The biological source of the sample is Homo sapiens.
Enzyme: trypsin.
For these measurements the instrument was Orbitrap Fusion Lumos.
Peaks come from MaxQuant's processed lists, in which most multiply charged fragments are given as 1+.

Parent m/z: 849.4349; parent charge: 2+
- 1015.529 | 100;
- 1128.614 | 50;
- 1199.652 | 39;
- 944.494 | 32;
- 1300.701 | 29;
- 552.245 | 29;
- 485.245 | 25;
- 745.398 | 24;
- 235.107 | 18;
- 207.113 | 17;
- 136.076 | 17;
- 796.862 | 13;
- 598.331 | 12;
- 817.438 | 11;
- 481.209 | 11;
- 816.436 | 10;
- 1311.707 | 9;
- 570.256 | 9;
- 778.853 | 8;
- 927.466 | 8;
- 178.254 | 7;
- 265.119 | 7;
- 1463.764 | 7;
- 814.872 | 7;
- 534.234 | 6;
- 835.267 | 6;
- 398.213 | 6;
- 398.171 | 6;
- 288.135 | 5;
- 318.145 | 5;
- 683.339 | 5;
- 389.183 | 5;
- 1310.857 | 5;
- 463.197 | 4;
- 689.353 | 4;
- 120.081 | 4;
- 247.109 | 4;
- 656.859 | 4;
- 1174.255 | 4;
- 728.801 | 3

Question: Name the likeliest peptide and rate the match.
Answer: SFYTAIAQAFLSNEK[+8.0142] [99%]

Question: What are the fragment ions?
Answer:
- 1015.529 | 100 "y(9)+";
- 1128.614 | 50 "y(10)+";
- 1199.652 | 39 "y(11)+";
- 944.494 | 32 "y(8)+";
- 1300.701 | 29 "y(12)+";
- 552.245 | 29 "b(5)-H2O+";
- 485.245 | 25 "y(4)+";
- 745.398 | 24 "y(6)+";
- 235.107 | 18 "b(2)+";
- 207.113 | 17 "a(2)+";
- 136.076 | 17 "Imm-Y";
- 796.862 | 13 "?";
- 598.331 | 12 "y(5)+";
- 817.438 | 11 "?";
- 481.209 | 11 "b(4)-H2O+";
- 816.436 | 10 "y(7)+";
- 1311.707 | 9 "?";
- 570.256 | 9 "b(5)+";
- 778.853 | 8 "?";
- 927.466 | 8 "y(8)-NH3+";
- 178.254 | 7 "?";
- 265.119 | 7 "internal-YT";
- 1463.764 | 7 "y(13)+";
- 814.872 | 7 "?";
- 534.234 | 6 "?";
- 835.267 | 6 "?";
- 398.213 | 6 "y(3)+";
- 398.171 | 6 "b(3)+";
- 288.135 | 5 "?";
- 318.145 | 5 "?";
- 683.339 | 5 "b(6)+";
- 389.183 | 5 "?";
- 1310.857 | 5 "?";
- 463.197 | 4 "?";
- 689.353 | 4 "?";
- 120.081 | 4 "Imm-F";
- 247.109 | 4 "internal-YT-H2O";
- 656.859 | 4 "?";
- 1174.255 | 4 "?";
- 728.801 | 3 "?"

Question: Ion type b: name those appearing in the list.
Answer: b2, b3, b5 and b6.

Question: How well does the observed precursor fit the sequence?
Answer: 0.0 ppm, based on a calculated m/z of 849.4349.